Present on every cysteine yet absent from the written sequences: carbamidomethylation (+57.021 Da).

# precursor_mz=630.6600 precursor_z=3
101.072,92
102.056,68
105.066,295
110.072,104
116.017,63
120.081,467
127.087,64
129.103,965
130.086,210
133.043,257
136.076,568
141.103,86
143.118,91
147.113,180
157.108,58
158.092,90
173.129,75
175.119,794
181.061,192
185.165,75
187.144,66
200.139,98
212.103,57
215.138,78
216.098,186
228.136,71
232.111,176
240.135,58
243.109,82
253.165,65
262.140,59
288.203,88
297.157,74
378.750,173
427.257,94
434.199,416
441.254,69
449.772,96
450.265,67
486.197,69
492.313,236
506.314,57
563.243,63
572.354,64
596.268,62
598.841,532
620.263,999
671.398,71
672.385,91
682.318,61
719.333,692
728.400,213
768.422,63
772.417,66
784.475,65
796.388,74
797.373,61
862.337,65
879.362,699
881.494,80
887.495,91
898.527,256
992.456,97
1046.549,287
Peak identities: y1 +R 175.119; y4 +SGD 434.199; y5 +E 563.243; y6 +G 620.263; y7 +V 719.333; y8 +C 879.362; y9 +I 992.456; b5 671.398; b6 +L 784.475; b7 +N 898.527; b7^2 449.772; b8^2 +I 506.314; b13^2 772.417; y1-18 157.108; y1-17 158.092; y8-17 862.337; b2-17 253.165; b2-17^2 127.087; b7-17 881.494; b7-17^2 441.254; LN-28 internal 200.139; LN internal 228.136; E immonium 102.056; C(cam) immonium 133.043
Best match: IRKLCLNICVGESGDR
Probability correct: 99%
Close rivals: none close
Mods: only the fixed ones
Calculated monoisotopic mass: 1888.9611 Da
Mass error: -1.6 ppm
Explained intensity: 45%
Neutral mass: 1888.958 Da

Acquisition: Sampled organism(s): Homo sapiens. Experimental condition: strain: HUVEC (primary human umbilical vein endothelial cells); material: endothelial cells; treatment: interleukin 1-beta; extract: nuclear protein fraction; method: label-free DDA, Q Exactive. The protease used was trypsin. Ion dissociation was performed by HCD.